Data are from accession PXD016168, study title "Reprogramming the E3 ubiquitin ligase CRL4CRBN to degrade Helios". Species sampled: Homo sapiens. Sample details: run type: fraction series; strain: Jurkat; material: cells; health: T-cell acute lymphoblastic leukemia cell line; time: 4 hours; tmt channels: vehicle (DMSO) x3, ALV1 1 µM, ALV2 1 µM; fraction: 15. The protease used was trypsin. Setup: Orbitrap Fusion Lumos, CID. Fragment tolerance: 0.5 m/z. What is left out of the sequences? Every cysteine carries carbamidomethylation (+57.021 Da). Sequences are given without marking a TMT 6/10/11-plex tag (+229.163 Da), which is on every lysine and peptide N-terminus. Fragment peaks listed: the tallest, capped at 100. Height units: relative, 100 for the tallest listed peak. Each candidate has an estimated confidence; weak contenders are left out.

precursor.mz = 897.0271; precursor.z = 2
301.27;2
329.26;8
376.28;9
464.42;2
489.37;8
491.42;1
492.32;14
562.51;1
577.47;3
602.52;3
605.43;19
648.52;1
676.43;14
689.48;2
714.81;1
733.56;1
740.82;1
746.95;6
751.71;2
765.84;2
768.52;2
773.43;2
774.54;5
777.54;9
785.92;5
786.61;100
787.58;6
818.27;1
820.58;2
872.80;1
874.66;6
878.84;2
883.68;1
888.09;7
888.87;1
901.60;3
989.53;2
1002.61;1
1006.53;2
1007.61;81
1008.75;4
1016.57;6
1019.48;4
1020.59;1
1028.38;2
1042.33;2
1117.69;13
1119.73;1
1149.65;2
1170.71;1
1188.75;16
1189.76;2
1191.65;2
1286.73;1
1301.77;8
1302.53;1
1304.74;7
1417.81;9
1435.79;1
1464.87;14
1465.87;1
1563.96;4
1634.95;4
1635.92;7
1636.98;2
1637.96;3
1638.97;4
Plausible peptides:
1) VYLATDDPSLLK (secure)
Calculated mass: 1792.0388 Da; Mass error: +0.5 ppm; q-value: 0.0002; Source protein: Alpha-(1,6)-fucosyltransferase (FUT8, Q9BYC5); Protein's organism: Homo sapiens; Order not fixed by the main ion series: none
Marked peaks:
- y5, 786.61
- b7, 1007.61
- b3, 605.43
- y9, 1188.75
- b2, 492.32
- y11, 1464.87
- b4, 676.43
- y8, 1117.69
- y1, 376.28
- b5, 777.54
- b11, 1417.81
- b1, 329.26
- y10, 1301.77
- y2, 489.37
- p-H2O++, 888.09
- b10, 1304.74
- b6-H2O, 874.66
- y7, 1016.57
- y5 13C, 787.58
- b7 13C, 1008.75
- y3, 602.52
- y6, 901.60
- a3, 577.47
- y9 13C, 1189.76
- a2, 464.42
- a1, 301.27
- y4, 689.48
- b7-H2O, 989.53
- b9, 1191.65
- b10-H2O, 1286.73
- y9-H2O, 1170.71
- y11 13C, 1465.87